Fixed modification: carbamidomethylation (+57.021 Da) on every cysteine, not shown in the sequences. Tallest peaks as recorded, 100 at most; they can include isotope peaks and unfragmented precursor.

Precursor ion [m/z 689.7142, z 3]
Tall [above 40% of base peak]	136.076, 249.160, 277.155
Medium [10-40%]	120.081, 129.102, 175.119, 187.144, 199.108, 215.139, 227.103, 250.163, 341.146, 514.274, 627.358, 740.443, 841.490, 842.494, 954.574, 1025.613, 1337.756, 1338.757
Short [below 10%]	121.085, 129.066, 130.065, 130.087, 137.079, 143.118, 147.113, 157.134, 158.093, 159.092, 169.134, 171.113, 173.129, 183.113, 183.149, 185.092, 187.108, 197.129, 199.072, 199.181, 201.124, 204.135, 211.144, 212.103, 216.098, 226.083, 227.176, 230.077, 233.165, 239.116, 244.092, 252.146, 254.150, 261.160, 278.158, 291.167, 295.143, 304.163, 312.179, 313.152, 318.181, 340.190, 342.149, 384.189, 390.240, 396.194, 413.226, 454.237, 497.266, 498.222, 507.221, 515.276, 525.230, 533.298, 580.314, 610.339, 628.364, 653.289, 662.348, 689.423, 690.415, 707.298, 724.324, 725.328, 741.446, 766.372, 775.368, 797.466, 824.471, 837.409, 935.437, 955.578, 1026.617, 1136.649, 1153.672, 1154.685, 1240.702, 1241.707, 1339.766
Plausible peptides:
1. YILPENPSQAITIITTHR, confident
Modifications: none; Calculated monoisotopic mass: 2066.1160 Da; Bond coverage: 14 of 17; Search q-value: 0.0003; Protein: ABC transporter, ATP-binding protein, HlyB family (TDE_0185, Q73RA6); Protein positions: 522-539; Precursor neutral mass: 2066.121 Da; Stretches of unproven order: Y1-I2, P4-N6
Peak annotations: 136.076 [imm Y]; 137.079 [imm Y isotope]; 158.093 [y1-NH3]; 175.119 [y1]; 183.149 [int. LP-CO]; 185.092 [int. PS]; 187.144 [int. IT-CO]; 197.129 [int. IT-H2O]; 199.108 [int. PE-CO]; 199.181 [int. IL-CO]; 211.144 [int. LP]; 212.103 [int. NP]; 215.139 [int. IT]; 216.098 [int. SQ]; 226.083 [int. EN-H2O]; 227.103 [int. PE]; 227.176 [int. IL]; 239.116 [int. TH]; 244.092 [int. EN]; 249.160 [a2]; 250.163 [a2 isotope]; 277.155 [b2]; 278.158 [b2 isotope]; 295.143 [int. PSQ-H2O]; 312.179 [y2]; 313.152 [int. PSQ]; 340.190 [int. LPE]; 341.146 [int. PEN]; 342.149 [int. PEN isotope]; 384.189 [int. PSQA]; 390.240 [b3]; 413.226 [y3]; 514.274 [y4]; 515.276 [y4 isotope]; 525.230 [int. PENPS]; 627.358 [y5]; 628.364 [y5 isotope]; 653.289 [int. PENPSQ]; 740.443 [y6]; 741.446 [y6 isotope]; 824.471 [y7-NH3]; 841.490 [y7]; 842.494 [y7 isotope]; 954.574 [y8]; 955.578 [y8 isotope]; 1025.613 [y9]; 1026.617 [y9 isotope]; 1136.649 [y10-NH3]; 1153.672 [y10]; 1154.685 [y10 isotope]; 1240.702 [y11]; 1241.707 [y11 isotope]; 1337.756 [y12]; 1338.757 [y12 isotope]; 1339.766 [y12 2nd isotope]

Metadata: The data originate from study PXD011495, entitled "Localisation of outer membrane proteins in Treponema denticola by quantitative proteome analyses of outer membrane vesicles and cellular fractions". organism=Treponema denticola ATCC 35405. Conditions of this sample: strain: ATCC 35405. Enzyme: trypsin. The instrument was Q Exactive, and the fragmentation method was HCD.